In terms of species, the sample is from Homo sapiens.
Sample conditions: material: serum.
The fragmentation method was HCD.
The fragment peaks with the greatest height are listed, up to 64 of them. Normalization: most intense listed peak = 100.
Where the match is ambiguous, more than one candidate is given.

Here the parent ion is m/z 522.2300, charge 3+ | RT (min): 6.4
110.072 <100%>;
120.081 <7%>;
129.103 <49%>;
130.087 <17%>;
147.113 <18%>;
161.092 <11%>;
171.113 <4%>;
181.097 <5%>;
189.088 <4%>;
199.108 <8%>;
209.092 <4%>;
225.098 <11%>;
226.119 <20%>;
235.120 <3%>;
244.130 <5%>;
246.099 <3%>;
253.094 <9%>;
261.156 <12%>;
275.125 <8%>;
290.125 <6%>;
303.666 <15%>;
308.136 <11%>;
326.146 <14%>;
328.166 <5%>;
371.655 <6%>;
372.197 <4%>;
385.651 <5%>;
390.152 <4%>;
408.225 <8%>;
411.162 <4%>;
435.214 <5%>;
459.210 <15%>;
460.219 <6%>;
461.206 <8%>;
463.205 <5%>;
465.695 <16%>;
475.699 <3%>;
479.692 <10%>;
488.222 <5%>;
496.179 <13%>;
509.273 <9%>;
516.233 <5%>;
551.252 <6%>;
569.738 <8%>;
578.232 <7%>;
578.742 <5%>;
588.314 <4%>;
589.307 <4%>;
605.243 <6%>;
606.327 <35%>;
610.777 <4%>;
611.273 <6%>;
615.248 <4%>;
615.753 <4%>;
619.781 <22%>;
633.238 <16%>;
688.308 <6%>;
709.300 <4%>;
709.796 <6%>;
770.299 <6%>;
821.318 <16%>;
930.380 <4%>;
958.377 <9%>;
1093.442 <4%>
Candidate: TSHHDQDHPTFNK picked at isotope +1 (90%)
Modifications: none; Backbone bonds with an ion: 11 of 12; Taxon: Homo sapiens
Peak annotations:
- H immonium, 110.072
- y1-H2O, 129.103
- y5, 606.327
- y10^2+, 619.781
- y1, 147.113
- y1-NH3, 130.087
- b7, 821.318
- y11^3+, 459.210
- y5^2+, 303.666
- b3, 326.146
- int. HDQD, 496.179
- y2, 261.156
- b3-H2O, 308.136
- a2, 161.092
- int. SH, 225.098
- b8^2+, 479.692
- b8, 958.377
- int. HD, 253.094
- y4, 509.273
- y3, 408.225
- b10-H2O^2+, 569.738
- int. HH, 275.125
- int. PT, 199.108
- F immonium, 120.081
- b5, 578.232
- b12^2+ 13C, 709.796
- int. PTFN, 460.219
- y10-NH3^2+, 611.273
- y9^2+, 551.252
- y11^2+, 688.308
- b10^2+, 578.742
- p-NH3^3+, 516.233
- b4, 463.205
- y12^3+, 488.222
- y2-NH3, 244.130
- int. PT-H2O, 181.097
- y10-H2O^2+, 610.777
- a8, 930.380
- b12^2+, 709.300
- b7^2+, 411.162
- int. PT-CO, 171.113
- b2, 189.088
- y6^2+, 372.197
- y5-H2O, 588.314
- int. HHD, 390.152
- int. HP, 235.120